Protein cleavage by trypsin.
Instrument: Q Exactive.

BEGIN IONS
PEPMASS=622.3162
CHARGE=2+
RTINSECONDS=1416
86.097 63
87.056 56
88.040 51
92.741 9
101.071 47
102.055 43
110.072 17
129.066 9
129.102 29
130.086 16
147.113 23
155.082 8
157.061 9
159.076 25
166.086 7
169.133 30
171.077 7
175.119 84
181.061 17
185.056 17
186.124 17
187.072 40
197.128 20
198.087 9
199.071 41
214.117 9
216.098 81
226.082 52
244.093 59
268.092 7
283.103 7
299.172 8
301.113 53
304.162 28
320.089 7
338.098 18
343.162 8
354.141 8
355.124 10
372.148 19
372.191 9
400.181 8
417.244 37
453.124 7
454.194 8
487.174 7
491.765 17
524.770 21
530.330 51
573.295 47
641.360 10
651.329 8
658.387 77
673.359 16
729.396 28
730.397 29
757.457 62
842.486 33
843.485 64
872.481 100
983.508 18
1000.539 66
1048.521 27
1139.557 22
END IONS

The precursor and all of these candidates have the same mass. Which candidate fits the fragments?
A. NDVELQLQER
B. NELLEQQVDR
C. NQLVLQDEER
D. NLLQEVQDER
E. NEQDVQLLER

It's E: NEQDVQLLER. The b and y ions that match come to 3 for A, 3 for B, 2 for C, 2 for D and 11 for E.

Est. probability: 0.99
Assignments:
872.481 y7
175.119 y1
216.098 a2
658.387 y5
1000.539 y8
86.097 imm. L/I
757.457 y6
244.093 b2
87.056 a1
226.082 b2-18
88.040 imm. D
530.330 y4
101.071 imm. Q
102.055 imm. E
417.244 y3
304.162 y2
372.148 b3
983.508 y8-17
491.765 y8-18^2
641.360 y5-17
355.124 b3-17
343.162 internal QDV
354.141 b3-18
487.174 b4
Likely interfering peptide: DANVINVNVQR/2 at m/z 621.33, with b2 187.072, b3 301.113, b4 400.181, y6 729.396, y7 842.486